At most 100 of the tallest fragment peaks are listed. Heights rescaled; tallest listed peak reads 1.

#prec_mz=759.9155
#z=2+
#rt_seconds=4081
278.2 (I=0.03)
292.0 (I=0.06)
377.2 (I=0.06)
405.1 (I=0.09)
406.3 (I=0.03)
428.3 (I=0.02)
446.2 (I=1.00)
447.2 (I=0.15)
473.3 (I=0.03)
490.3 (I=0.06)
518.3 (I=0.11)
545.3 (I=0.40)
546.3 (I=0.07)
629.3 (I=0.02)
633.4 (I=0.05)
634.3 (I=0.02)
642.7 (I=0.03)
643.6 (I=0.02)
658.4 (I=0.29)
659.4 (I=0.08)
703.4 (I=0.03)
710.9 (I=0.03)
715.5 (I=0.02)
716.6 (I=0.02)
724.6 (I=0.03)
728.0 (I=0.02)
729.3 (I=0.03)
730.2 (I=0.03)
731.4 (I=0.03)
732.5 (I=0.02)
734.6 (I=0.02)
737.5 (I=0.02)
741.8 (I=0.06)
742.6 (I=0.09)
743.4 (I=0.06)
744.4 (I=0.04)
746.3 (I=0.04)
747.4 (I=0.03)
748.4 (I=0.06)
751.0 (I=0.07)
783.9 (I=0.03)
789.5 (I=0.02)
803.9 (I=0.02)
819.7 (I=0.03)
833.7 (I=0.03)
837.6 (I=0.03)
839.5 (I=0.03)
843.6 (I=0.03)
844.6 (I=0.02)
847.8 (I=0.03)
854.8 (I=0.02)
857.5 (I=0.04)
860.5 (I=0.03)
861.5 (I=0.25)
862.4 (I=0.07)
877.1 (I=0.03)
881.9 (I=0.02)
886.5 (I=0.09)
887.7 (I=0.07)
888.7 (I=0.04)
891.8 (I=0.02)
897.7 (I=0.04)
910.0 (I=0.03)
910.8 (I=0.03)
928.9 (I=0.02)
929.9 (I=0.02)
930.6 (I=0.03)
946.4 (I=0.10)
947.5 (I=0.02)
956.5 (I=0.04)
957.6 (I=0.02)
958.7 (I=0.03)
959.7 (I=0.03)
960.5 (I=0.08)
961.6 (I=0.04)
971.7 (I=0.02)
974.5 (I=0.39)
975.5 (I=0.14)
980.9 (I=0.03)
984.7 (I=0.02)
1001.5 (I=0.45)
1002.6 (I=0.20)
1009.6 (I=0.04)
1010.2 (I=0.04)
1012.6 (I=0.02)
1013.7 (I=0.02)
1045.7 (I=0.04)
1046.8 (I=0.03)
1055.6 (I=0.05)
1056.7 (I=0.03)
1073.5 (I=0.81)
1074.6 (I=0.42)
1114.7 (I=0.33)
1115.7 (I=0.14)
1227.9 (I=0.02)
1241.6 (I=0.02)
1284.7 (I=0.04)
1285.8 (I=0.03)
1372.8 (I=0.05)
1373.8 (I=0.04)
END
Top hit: AYGLIDEVIVPAMK
Confidence: 0.99
Runners-up: n/a
Mods: none
Formula: C70H115N15O20S
Mass error: +0.1 ppm
Explained intensity: 74%
Cleavages seen: 9 of 13
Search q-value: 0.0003
Stretches of unproven order: A1-Y2, G3-L4, E7-V8, P11-A12
Fragment assignments:
ion	m/z
y2	278.2
a4	377.2
b4	405.1
b4 13C	406.3
y4	446.2
y4 13C	447.2
a5	490.3
b5	518.3
y5	545.3
y5 13C	546.3
b6	633.4
b6 13C	634.3
y6	658.4
y6 13C	659.4
b8	861.5
b8 13C	862.4
y8	886.5
a9	946.4
b9-H2O	956.5
b9-H2O 13C	957.6
b9	974.5
b9 13C	975.5
y9	1001.5
y9 13C	1002.6
b10-H2O	1055.6
b10-H2O 13C	1056.7
b10	1073.5
b10 13C	1074.6
y10	1114.7
y10 13C	1115.7
b12	1241.6
y12	1284.7
y12 13C	1285.8
b13	1372.8
b13 13C	1373.8

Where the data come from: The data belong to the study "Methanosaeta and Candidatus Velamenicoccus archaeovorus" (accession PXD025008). Sample conditions: run type: fraction series; organism: Methanosaeta and Candidatus Velamenicoccus archaeovorus (enrichment culture); material: cells; medium: methanogenic medium with limonene as carbon source; fraction: gel slice 10. Proteins were cut into peptides with trypsin. Acquired on LTQ Orbitrap Velos with CID. Fragment m/z values are accurate only to about 0.5.